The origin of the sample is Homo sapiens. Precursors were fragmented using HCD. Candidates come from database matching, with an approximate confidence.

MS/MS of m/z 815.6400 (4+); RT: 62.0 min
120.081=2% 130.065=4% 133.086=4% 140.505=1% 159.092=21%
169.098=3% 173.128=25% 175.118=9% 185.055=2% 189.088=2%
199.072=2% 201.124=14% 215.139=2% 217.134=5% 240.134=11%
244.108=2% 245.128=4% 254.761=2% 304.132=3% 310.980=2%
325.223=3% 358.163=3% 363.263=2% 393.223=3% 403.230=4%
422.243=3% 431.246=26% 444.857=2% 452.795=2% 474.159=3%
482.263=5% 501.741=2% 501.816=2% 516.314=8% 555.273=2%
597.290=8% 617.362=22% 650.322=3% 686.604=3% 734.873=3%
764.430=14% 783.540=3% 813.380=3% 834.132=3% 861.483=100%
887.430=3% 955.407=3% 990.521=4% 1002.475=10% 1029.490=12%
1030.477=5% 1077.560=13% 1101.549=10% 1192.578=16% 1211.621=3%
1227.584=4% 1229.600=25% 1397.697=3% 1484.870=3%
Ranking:
1) [Carbamyl]-VC[Carbamidomethyl]IYGHLDVQPAALEDGWDSEPFTLVER | fairly high
PTMs: carbamylation on the N-terminus and carbamidomethylation on C2 | Calculated mass: 3258.5292 Da | Precursor error: +0.5 ppm | Cleavages seen: 9 of 27 | Protein: Cytosolic non-specific dipeptidase (CNDP2, Q96KP4) | Precursor neutral mass: 3258.531 Da | Order not shown by the fragments: V1-W18, V26-E27
Peak identities:
| m/z | ion |
|---|---|
| 175.118 | y1 +R |
| 403.230 | y3 +VE |
| 516.314 | y4 +L |
| 617.362 | y5 +T |
| 764.430 | y6 +F |
| 861.483 | y7 +P |
| 431.246 | y7++ |
| 990.521 | y8 +E |
| 1077.560 | y9 +S |
| 1192.578 | y10 +D |
| 422.243 | y7-H2O++ |
| 169.098 | internal-PA |
| 215.139 | internal-TL |
| 217.134 | internal-PF-CO |
| 240.134 | internal-PAA |
| 244.108 | internal-GW |
| 245.128 | internal-PF |
| 358.163 | internal-LED |
| 474.159 | internal-DGWD |
| 482.263 | internal-PAALE |
| 597.290 | internal-PAALED |
| 120.081 | imm F |
| 159.092 | imm W |